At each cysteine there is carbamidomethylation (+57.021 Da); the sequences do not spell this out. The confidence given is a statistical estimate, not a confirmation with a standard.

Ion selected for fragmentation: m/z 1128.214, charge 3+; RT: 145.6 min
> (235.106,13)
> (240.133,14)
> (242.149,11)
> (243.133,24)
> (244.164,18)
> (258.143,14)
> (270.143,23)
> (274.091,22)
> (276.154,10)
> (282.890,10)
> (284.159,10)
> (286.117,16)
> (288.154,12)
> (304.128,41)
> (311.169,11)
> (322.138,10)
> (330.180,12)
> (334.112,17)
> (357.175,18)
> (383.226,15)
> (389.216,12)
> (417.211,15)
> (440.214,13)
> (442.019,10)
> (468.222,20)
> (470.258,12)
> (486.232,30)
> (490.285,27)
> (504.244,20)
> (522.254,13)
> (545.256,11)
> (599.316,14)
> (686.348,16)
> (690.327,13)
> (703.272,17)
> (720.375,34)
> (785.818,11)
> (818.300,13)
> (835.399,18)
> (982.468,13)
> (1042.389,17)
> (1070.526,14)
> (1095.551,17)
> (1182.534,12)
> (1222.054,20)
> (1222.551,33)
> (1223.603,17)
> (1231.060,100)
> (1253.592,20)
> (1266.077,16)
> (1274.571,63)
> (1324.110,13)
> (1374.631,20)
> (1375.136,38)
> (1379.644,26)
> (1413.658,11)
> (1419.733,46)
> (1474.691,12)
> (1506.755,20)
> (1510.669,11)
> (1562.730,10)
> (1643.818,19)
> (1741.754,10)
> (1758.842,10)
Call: FSSISITVSPPDMFDDHSPVGAIFDTETLEK (0.90)
Share of listed intensity explained: 63%; Cleavages seen: 20 of 30; Protein match: Desmoplakin (DSP, A0A671Y523); Location: 2447-2477; Order not shown by the fragments: F1-S2, P11-D15, P19-V20, G21-A22, T26-E27, T28-L29, E30-K31
Matched peaks:
> (235.106,13) (b2)
> (240.133,14) (n/a)
> (242.149,11) (internal GAI)
> (243.133,24) (internal LE)
> (244.164,18) (n/a)
> (258.143,14) (y2-H2O)
> (270.143,23) (internal SSI-H2O)
> (274.091,22) (n/a)
> (276.154,10) (y2)
> (282.890,10) (n/a)
> (284.159,10) (internal VSP)
> (286.117,16) (n/a)
> (288.154,12) (internal SSI)
> (304.128,41) (b3-H2O)
> (311.169,11) (n/a)
> (322.138,10) (b3)
> (330.180,12) (n/a)
> (334.112,17) (n/a)
> (357.175,18) (n/a)
> (383.226,15) (n/a)
> (389.216,12) (internal GAIF)
> (417.211,15) (b4-H2O)
> (440.214,13) (n/a)
> (442.019,10) (n/a)
> (468.222,20) (n/a)
> (470.258,12) (n/a)
> (486.232,30) (n/a)
> (490.285,27) (y4)
> (504.244,20) (b5-H2O)
> (522.254,13) (b5)
> (545.256,11) (n/a)
> (599.316,14) (n/a)
> (686.348,16) (n/a)
> (690.327,13) (n/a)
> (703.272,17) (internal PPDMFD)
> (720.375,34) (y6)
> (785.818,11) (n/a)
> (818.300,13) (n/a)
> (835.399,18) (y7)
> (982.468,13) (y8)
> (1042.389,17) (n/a)
> (1070.526,14) (n/a)
> (1095.551,17) (y9)
> (1182.534,12) (y21 2+)
> (1222.054,20) (y22-H2O 2+)
> (1222.551,33) (y22-NH3 2+)
> (1223.603,17) (y11)
> (1231.060,100) (y22 2+)
> (1253.592,20) (n/a)
> (1266.077,16) (n/a)
> (1274.571,63) (y23 2+)
> (1324.110,13) (y24 2+)
> (1374.631,20) (y25 2+)
> (1375.136,38) (y25 2+ isotope)
> (1379.644,26) (n/a)
> (1413.658,11) (n/a)
> (1419.733,46) (y13)
> (1474.691,12) (y27 2+)
> (1506.755,20) (y14)
> (1510.669,11) (n/a)
> (1562.730,10) (n/a)
> (1643.818,19) (y15)
> (1741.754,10) (n/a)
> (1758.842,10) (y16)

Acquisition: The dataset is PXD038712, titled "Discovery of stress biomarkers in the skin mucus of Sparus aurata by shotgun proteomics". The sample derives from Sparus aurata. Recorded for this sample: material: skin mucus; treatment: hypoxia. Digestion of the proteins employed trypsin. MS/MS acquired on Q Exactive.